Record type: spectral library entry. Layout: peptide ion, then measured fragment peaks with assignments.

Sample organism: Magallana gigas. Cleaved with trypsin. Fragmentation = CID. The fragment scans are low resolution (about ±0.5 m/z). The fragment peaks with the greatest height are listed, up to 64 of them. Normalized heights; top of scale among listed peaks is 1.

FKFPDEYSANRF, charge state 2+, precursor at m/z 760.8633
[231.20, 0.022]
[258.19, 0.012]
[275.47, 0.013]
[276.30, 0.075] = b2
[304.33, 0.031] = y2-18
[405.33, 0.048] = b3-18
[406.37, 0.016]
[423.34, 0.205] = b3
[424.39, 0.031] = b3 iso1
[436.33, 0.012] = y3
[507.45, 0.015]
[550.14, 0.026]
[592.42, 0.012]
[594.44, 0.046] = y5
[610.34, 0.011]
[614.65, 0.015]
[623.56, 0.309] = y10(2+)
[635.41, 0.046] = b5
[678.63, 0.079]
[684.26, 0.011]
[687.46, 0.055] = y11(2+)
[688.08, 0.017]
[690.23, 1.000]
[691.18, 0.023]
[692.47, 0.012]
[709.15, 0.022]
[728.68, 0.020]
[730.43, 0.011]
[732.81, 0.013]
[734.12, 0.019]
[738.08, 0.011]
[739.08, 0.018]
[740.62, 0.018]
[742.45, 0.046]
[743.58, 0.047]
[745.02, 0.023]
[746.39, 0.019]
[747.56, 0.013]
[748.44, 0.011]
[749.24, 0.014]
[751.09, 0.040]
[752.21, 0.093] = prec-18(2+)
[886.48, 0.140] = y7
[887.51, 0.042] = y7 iso1
[897.12, 0.012]
[921.77, 0.010]
[927.50, 0.026] = b7
[933.23, 0.014]
[1001.39, 0.038] = y8
[1014.65, 0.011]
[1034.73, 0.274]
[1080.55, 0.014]
[1081.57, 0.011]
[1098.56, 0.714] = y9
[1099.53, 0.269] = y9 iso1
[1245.60, 0.393] = y10
[1246.59, 0.170] = y10 iso1
Chance of being right: 0.99